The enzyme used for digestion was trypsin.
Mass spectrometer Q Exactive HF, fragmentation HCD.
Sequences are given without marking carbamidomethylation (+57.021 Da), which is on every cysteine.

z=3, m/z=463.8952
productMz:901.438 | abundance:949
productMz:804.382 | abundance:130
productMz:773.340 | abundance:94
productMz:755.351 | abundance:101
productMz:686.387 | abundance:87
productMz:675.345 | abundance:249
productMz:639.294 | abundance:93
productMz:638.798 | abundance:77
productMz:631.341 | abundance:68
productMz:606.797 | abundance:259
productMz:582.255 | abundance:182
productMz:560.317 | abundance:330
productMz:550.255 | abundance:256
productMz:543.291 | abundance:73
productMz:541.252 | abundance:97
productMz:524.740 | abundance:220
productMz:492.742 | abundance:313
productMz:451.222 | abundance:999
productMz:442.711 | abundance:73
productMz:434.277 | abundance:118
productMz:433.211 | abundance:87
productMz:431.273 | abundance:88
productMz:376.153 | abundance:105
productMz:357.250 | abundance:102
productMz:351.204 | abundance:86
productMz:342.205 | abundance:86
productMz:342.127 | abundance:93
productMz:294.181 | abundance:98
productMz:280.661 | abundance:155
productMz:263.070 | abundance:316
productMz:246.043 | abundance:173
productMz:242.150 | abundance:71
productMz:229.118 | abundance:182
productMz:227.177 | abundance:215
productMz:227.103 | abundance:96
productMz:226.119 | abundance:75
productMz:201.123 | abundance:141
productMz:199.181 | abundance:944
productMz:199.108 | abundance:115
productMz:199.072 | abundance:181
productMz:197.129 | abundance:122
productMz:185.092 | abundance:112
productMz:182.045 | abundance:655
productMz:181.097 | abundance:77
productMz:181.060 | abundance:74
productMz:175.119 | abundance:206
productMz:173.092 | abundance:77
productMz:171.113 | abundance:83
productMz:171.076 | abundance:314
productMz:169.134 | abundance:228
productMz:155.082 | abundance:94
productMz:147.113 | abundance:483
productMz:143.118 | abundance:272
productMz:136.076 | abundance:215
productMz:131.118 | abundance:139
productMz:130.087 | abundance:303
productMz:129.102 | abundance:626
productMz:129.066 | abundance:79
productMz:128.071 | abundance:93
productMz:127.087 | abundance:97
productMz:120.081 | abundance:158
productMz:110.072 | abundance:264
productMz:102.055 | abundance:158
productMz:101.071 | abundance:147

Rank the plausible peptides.
- LLDM[+15.9949]PEDERQK	almost certain

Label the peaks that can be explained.
y1 at 147.113 | y3 at 431.273 | y4 at 560.317 | y4(2+) at 280.661 | y5 at 675.345 | y6 at 804.382 | y7 at 901.438 | y7(2+) at 451.222 | y8(2+) at 524.740 | y9(2+) at 582.255 | y10(2+) at 638.798 | b2 at 227.177 | b3 at 342.205 | y1-18 at 129.102 | y1-17 at 130.087 | y4-17 at 543.291 | y7-17(2+) at 442.711 | y8-64(2+) at 492.742 | y9-64(2+) at 550.255 | y10-64(2+) at 606.797 | a2 at 199.181 | internal PE-28 at 199.108 | internal LD-28 at 201.123 | internal PE at 227.103 | internal LD at 229.118 | internal DM[+15.9949] at 263.070 | internal PED at 342.127 | internal LDM[+15.9949] at 376.153 | imm(Q) at 101.071 | imm(E) at 102.055 | y10(2+) M+1 at 639.294

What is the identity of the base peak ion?
That's y7(2+) at m/z 451.222, in other words the last 7 residues (PEDERQK), charge 2+.

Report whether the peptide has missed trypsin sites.
Uncut after R9; total 1.

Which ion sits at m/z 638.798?
m/z 638.798 is identified as y10(2+), representing the last 10 residues (LDMPEDERQK), charge 2+.

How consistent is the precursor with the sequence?
The deviation from the calculated m/z of 463.8941 is +2.3 ppm.